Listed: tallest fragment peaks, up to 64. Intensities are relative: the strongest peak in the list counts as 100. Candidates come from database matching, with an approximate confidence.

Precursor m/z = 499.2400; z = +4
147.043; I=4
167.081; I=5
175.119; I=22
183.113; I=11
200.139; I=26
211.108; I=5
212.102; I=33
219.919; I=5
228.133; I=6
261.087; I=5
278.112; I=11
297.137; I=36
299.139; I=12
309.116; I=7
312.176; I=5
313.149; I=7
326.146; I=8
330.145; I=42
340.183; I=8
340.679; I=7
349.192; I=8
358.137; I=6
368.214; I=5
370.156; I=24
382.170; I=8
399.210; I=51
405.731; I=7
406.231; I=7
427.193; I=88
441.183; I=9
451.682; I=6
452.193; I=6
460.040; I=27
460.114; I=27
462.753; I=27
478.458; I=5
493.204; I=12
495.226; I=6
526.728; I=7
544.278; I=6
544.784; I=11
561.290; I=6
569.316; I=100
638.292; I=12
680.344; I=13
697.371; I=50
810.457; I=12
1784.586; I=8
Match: (+42.01)-M(+15.99)TQNPNYYNLQGISHR
ID confidence: 90%
Competing matches: nothing close
Modified residues: acetylation on the N-terminus and oxidation on M1
Molecular formula: C85H128N26O28S
Intensity explained: 40%
Bond coverage: 8 of 15
Species: Homo sapiens
Residues the ladder does not order: M1-Y7, G12-I13
Fragment assignments: 175.12 [y1], 312.18 [y2], 326.15 [internal NPN], 340.18 [y6-H2O++], 340.68 [y6-NH3++], 349.19 [y6++], 399.21 [y3], 405.73 [y7++], 462.75 [y8++], 544.28 [y9++], 569.32 [y5], 680.34 [y6-NH3], 697.37 [y6], 810.46 [y7]

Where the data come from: Species sampled: Homo sapiens. The sample: strain: U2OS; material: whole cell lysate; method: SILAC (light vs heavy arginine), Q Exactive Top10 DDA. Proteolytic enzyme: trypsin. How were the ions fragmented? By HCD.